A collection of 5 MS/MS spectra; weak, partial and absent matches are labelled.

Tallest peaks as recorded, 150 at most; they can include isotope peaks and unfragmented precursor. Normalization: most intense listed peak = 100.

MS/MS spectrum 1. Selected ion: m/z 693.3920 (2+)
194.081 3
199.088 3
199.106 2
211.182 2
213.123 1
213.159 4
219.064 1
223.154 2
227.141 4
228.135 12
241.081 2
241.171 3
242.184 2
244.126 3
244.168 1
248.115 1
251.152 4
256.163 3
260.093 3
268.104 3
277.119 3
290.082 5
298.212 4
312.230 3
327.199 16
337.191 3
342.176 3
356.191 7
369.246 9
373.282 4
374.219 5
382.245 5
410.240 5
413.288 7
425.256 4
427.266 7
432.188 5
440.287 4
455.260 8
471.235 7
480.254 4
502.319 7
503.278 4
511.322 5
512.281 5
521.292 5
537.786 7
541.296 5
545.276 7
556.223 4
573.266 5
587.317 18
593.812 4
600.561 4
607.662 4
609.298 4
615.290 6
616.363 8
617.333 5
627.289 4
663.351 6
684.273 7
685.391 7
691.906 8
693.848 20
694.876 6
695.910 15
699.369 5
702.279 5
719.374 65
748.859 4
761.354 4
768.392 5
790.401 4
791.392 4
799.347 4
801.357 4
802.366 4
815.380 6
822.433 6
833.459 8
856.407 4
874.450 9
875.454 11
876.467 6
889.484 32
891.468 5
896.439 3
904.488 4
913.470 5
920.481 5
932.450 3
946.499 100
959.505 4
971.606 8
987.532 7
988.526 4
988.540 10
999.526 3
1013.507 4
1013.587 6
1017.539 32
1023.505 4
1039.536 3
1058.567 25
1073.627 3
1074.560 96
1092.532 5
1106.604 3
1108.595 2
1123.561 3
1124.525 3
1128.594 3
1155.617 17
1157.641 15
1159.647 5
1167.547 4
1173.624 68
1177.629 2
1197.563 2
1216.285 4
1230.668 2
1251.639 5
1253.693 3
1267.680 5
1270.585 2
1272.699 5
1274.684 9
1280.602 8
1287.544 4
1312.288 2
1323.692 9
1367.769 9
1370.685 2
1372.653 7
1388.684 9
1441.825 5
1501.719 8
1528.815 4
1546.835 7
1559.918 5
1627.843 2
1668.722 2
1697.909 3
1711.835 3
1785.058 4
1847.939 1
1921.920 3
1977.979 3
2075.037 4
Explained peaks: 373.282 (y3), 502.319 (y4), 719.374 (y6), 889.484 (y8), 946.499 (y9), 1017.539 (y10), 1074.560 (y11), 537.786 (y11 2+), 1173.624 (y12), 587.317 (y12 2+), 1272.699 (y13), 213.159 (b2), 312.230 (b3), 369.246 (b4), 440.287 (b5), 1013.507 (b11), 242.184 (y2-H2O), 999.526 (y10-H2O), 1155.617 (y12-H2O), 1108.595 (b12-H2O), 228.135 (internal-VGA), 256.163 (internal-VVG), 290.082 (internal-C[Carbamidomethyl]E)
Proposed peptides: {"LVVGAGGIGC[Carbamidomethyl]ELLK": "99%"}
Modifications: carbamidomethylation on C10
Monoisotopic mass: 1384.7748 Da
Precursor mass error: -3.9 ppm
Matched intensity: 44%
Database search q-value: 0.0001
Organism: Mus musculus

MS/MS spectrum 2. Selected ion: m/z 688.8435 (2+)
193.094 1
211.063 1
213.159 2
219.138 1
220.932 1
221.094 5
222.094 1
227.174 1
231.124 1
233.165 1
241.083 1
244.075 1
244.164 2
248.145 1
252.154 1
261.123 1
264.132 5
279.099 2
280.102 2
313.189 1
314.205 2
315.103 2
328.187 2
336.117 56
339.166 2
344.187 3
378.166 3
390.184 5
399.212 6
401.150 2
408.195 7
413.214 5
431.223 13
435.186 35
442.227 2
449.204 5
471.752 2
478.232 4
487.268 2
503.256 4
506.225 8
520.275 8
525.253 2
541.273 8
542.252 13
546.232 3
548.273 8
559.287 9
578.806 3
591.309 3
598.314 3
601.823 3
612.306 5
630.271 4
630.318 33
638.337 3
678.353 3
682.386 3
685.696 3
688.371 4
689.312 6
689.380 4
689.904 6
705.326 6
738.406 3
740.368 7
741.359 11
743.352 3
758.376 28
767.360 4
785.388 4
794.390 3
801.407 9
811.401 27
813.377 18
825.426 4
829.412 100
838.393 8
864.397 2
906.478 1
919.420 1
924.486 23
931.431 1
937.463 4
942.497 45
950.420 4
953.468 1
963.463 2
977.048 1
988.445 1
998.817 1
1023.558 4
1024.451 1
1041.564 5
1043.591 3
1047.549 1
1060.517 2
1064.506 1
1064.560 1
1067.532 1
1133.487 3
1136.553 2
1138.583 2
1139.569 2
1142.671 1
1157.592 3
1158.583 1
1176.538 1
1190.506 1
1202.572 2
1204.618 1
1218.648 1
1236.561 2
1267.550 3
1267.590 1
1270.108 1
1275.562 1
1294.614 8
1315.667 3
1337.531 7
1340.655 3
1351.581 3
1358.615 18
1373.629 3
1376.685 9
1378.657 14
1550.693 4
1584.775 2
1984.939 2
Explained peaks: 431.223 (y5), 559.287 (y6), 630.318 (y7), 758.376 (y8), 829.412 (y9), 942.497 (y10), 471.752 (y10 2+), 1041.564 (y11), 578.806 (y12 2+), 221.094 (b2), 336.117 (b3), 435.186 (b4), 548.273 (b5), 413.214 (y5-H2O), 541.273 (y6-H2O), 542.252 (y6-NH3), 612.306 (y7-H2O), 740.368 (y8-H2O), 811.401 (y9-H2O), 924.486 (y10-H2O), 1023.558 (y11-H2O), 1138.583 (y12-H2O), 1139.569 (y12-NH3), 193.094 (a2), 520.275 (a5), 213.159 (internal-VI), 279.099 (internal-YD), 313.189 (internal-IAQ), 328.187 (internal-DVI), 378.166 (internal-YDV)
Proposed peptides: {"GYDVIAQAQSGT[Dehydrated]GK": "70%", "GYDVIAQAQS[Dehydrated]GTGK": "20%"}

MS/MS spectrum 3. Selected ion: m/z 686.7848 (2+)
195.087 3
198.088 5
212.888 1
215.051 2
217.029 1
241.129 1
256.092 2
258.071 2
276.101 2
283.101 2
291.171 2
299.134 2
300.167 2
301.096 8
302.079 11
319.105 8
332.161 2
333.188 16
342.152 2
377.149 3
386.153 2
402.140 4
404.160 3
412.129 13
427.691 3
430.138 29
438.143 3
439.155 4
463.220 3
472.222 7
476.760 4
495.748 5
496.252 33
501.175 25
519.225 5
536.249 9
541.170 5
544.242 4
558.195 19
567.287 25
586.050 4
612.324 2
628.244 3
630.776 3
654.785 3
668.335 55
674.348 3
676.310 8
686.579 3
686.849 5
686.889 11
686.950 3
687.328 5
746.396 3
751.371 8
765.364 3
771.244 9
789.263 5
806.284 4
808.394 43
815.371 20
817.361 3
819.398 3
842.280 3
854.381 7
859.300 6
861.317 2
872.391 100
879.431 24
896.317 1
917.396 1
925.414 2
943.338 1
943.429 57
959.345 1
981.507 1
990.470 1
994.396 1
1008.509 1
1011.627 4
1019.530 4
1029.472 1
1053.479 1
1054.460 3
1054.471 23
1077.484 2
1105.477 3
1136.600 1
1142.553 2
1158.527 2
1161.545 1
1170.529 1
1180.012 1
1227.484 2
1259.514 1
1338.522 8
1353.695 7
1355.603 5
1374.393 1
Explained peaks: 333.188 (y3), 496.252 (y4), 567.287 (y5), 668.335 (y6), 815.371 (y7), 872.391 (y8), 943.429 (y9), 472.222 (y9 2+), 536.249 (y10 2+), 1158.527 (y11), 215.051 (b2), 302.079 (b3), 430.138 (b4), 501.175 (b5), 558.195 (b6), 806.284 (b8), 751.371 (y7-CH4SO), 808.394 (y8-CH4SO), 854.381 (y8-H2O), 427.691 (y8-H2O 2+), 879.431 (y9-CH4SO), 925.414 (y9-H2O), 463.220 (y9-H2O 2+), 1053.479 (y10-H2O), 1054.460 (y10-NH3), 412.129 (b4-H2O), 541.170 (b6-NH3), 789.263 (b8-NH3), 859.300 (b9-H2O), 654.785 (prec-CH4SO 2+), 276.101 (internal-AGM[Oxidation]), 377.149 (internal-AGM[Oxidation]T), 404.160 (internal-QAGM[Oxidation])
Proposed peptides: {"C[Pyro-carbamidomethyl]ASQAGM[Oxidation]TAYGTR": "75%"}

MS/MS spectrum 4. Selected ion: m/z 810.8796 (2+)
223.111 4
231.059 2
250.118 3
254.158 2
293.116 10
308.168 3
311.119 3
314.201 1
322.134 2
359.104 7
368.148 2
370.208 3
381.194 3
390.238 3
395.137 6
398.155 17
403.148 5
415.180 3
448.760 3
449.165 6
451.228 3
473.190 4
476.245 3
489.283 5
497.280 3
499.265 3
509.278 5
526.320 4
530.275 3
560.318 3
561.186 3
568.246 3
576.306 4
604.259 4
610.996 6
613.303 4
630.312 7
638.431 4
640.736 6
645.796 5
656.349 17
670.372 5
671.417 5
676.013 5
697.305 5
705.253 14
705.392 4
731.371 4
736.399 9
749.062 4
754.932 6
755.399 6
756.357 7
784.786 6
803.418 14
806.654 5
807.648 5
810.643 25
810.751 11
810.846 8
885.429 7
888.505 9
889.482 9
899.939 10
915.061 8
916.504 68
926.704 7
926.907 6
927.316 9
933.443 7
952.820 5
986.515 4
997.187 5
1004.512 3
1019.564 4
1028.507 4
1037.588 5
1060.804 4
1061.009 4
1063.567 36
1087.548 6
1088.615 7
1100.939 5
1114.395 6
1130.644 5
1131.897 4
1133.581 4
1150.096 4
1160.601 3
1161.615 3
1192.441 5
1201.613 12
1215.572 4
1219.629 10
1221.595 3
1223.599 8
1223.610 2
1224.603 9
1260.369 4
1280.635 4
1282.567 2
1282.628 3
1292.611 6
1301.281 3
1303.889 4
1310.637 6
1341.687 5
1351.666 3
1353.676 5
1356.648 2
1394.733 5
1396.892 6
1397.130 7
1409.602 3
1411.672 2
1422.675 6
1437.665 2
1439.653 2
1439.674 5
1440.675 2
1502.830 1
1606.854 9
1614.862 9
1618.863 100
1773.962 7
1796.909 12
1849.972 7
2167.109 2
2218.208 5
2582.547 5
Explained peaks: 311.119 (y2), 398.155 (y3), 705.253 (y5), 254.158 (b2), 509.278 (b5), 656.349 (b6), 803.418 (b7), 916.504 (b8), 1063.567 (b9), 1223.599 (b10), 1310.637 (b11), 1439.674 (b12), 293.116 (y2-H2O), 1292.611 (b11-H2O), 888.505 (a8), 1282.628 (a11), 1411.672 (a12), 395.137 (internal-FC[Carbamidomethyl]S), 1224.603 (b10 isotope), 1440.675 (b12 isotope)
Proposed peptides: {"RPPSAFFLFC[Carbamidomethyl]SEY": "99%"}
Modifications: carbamidomethylation on C10
Monoisotopic mass: 1619.7443 Da
Precursor mass error: +0.2 ppm
Matched intensity: 27%
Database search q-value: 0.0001
Organism: Mus musculus

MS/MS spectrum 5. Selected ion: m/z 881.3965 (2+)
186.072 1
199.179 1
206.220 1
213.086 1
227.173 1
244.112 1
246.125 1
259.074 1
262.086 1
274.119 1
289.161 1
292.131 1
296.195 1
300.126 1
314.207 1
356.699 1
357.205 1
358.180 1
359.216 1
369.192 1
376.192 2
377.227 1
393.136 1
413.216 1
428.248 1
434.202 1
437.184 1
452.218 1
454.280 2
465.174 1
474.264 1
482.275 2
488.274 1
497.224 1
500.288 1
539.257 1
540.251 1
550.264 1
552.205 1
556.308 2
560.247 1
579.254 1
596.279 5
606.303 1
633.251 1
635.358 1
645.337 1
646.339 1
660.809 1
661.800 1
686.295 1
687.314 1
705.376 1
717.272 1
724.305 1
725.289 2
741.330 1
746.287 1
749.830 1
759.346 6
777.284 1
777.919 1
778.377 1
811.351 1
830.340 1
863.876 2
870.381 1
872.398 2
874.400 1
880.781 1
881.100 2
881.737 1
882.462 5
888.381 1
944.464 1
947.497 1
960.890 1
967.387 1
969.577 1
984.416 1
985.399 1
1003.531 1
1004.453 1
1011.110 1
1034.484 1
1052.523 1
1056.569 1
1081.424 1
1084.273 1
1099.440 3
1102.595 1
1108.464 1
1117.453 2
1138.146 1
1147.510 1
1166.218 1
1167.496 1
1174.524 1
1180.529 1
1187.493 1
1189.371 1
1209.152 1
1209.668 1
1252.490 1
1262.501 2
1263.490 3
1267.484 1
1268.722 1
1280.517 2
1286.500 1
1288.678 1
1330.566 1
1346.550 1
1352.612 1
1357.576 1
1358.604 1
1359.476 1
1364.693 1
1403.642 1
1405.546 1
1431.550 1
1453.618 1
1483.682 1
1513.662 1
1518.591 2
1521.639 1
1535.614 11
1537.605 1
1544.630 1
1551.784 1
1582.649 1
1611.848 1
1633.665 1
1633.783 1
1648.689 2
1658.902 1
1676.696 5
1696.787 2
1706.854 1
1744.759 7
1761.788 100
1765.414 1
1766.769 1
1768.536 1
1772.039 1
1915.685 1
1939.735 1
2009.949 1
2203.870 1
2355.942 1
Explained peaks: 289.161 (y2), 376.192 (y3), 539.257 (y4), 596.279 (y5), 759.346 (y6), 888.381 (y7), 1117.453 (y9), 1280.517 (y10), 1535.614 (y12), 1648.689 (y13), 227.173 (b2), 296.195 (b3), 482.275 (b4), 645.337 (b5), 874.400 (b7), 358.180 (y3-H2O), 579.254 (y5-NH3), 741.330 (y6-H2O), 870.381 (y7-H2O), 984.416 (y8-H2O), 985.399 (y8-NH3), 1099.440 (y9-H2O), 1262.501 (y10-H2O), 1263.490 (y10-NH3), 725.289 (y11-NH3 2+), 1518.591 (y12-NH3), 199.179 (a2), 454.280 (a4), 872.398 (prec-H2O 2+), 1761.788 (prec), 369.192 (internal-IS[Dehydrated]W), 465.174 (internal-WYD)
Proposed peptides: {"LIS[Dehydrated]WYDNEYGYSNR": "80%", "LISWYDNE[Dehydrated]YGYSNR": "5%"}

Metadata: This one is from Mus musculus. Proteins were digested with trypsin. MS/MS acquired on timsTOF Pro. The peak lists were processed by MaxQuant, which moves fragments of known charge to their 1+ m/z.